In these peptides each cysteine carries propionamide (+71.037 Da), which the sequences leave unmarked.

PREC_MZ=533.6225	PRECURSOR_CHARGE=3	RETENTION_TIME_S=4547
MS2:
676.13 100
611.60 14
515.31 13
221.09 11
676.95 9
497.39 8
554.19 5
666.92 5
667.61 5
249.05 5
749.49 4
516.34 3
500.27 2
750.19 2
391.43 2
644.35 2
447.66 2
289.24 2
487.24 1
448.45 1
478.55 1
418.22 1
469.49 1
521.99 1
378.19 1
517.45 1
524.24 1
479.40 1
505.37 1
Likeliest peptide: TFEDIVLHLLENR
Posterior probability: 0.99
Precursor mass error: -0.5 ppm; Explained intensity: 75%; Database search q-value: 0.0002
Marked peaks:
a2: 221.09
b2: 249.05
y8^2+: 497.39
y12^3+: 500.27
y9^2+: 554.19
y10^2+: 611.60
y11-18^2+: 666.92
y11^2+: 676.13
y12^2+: 749.49

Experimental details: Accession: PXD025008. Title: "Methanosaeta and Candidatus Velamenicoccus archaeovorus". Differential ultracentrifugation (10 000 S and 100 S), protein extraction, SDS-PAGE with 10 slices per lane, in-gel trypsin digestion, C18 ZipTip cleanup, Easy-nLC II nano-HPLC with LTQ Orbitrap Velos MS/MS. Peptides were produced with trypsin as the protease. Mass spectrometer: LTQ Orbitrap Velos. Fragmentation method: CID. Fragment tolerance: 0.5 m/z.